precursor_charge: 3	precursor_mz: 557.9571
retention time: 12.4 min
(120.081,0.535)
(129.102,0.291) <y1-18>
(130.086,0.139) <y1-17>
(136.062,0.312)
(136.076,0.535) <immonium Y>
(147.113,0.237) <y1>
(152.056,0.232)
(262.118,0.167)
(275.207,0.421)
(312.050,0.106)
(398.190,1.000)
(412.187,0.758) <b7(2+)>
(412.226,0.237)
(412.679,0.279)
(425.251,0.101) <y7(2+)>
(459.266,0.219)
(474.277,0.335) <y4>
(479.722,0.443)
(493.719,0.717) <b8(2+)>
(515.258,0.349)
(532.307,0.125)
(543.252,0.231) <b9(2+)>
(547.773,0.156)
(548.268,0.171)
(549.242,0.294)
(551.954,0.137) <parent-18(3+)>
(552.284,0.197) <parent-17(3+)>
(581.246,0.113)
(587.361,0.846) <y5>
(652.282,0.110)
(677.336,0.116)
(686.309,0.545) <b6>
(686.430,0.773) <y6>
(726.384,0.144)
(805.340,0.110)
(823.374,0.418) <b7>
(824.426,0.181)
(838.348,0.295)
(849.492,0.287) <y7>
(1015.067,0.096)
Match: IERDGDHYVINGRK, strong, 90%
Molecular formula: C71H114N24O23
Backbone bonds with an ion: 6 of 13
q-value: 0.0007
From protein: Acyl-CoA dehydrogenase (CCNA_00726, A0A0H3C5E8)
Residues: 165-178
Neutral mass: 1670.849 Da
Residues the ladder does not order: I1-D6, N11-R13

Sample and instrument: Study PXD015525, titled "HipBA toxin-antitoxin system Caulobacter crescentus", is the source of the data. The sample comes from Caulobacter vibrioides NA1000. Experimental condition: strain: NA1000; material: cells; genotype: wild type; time: exponential phase; medium: PYE; extract: SCX fraction, IMAC phosphopeptide enrichment. enzyme=trypsin. The spectra come from Q Exactive, and fragmentation was by HCD.